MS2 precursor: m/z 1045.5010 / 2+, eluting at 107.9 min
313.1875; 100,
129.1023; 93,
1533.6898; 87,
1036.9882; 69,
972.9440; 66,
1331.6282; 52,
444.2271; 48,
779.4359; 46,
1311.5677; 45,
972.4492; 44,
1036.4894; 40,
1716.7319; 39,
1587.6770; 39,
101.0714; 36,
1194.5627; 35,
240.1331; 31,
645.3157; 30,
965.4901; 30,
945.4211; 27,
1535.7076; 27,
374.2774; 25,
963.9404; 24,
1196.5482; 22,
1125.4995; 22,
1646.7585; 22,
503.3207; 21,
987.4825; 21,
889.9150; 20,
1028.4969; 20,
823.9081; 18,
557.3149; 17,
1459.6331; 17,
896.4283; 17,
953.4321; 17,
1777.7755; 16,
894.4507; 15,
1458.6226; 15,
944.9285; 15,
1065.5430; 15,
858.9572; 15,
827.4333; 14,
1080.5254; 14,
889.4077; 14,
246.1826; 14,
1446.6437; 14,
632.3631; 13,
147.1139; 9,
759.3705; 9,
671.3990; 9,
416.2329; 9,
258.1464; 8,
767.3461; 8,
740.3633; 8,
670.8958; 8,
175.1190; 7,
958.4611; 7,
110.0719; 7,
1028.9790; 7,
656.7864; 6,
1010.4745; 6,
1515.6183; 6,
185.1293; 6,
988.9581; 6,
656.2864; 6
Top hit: LAQMISDHNDADFEEKVK - 0.99
Modifications: none
Chemical formula: C89H140N24O32S
Calculated mass: 2088.9786 Da
Precursor error: +4.2 ppm
Bonds covered: 17 of 17
Observed mass: 2088.987 Da
Residues the ladder does not order: none
Peak labels:
m/z 313.19: b3
m/z 129.10: y1-H2O
m/z 1533.69: y13
m/z 1036.99: parent-NH3++
m/z 972.94: b17++ isotope
m/z 1331.63: y11
m/z 444.23: b4
m/z 779.44: y6
m/z 1311.57: b12
m/z 972.45: b17++
m/z 1036.49: parent-H2O++
m/z 1716.73: b15
m/z 1587.68: b14
m/z 101.07: imm Q
m/z 1194.56: y10
m/z 240.13: internal EK-H2O
m/z 965.49: y8
m/z 374.28: y3
m/z 963.94: b17-NH3++
m/z 1196.55: b11
m/z 1125.50: b10
m/z 1646.76: y14
m/z 503.32: y4
m/z 889.92: y15++ isotope
m/z 557.31: b5
m/z 1459.63: b13 isotope
m/z 896.43: b8
m/z 953.43: y16++
m/z 894.45: y7
m/z 1458.62: b13
m/z 944.93: y16-NH3++
m/z 1080.53: y9
m/z 889.41: y15++
m/z 246.18: y2
m/z 1446.64: y12
m/z 632.36: y5
m/z 147.11: y1
m/z 759.37: b7
m/z 416.23: a4
m/z 258.15: internal EK
m/z 767.35: y13++
m/z 110.07: imm H
m/z 656.79: b12++ isotope
m/z 1010.47: b9
m/z 185.13: b2
m/z 988.96: y17++
m/z 656.29: b12++

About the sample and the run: The sample analysed here came from Homo sapiens. Fragmented by HCD.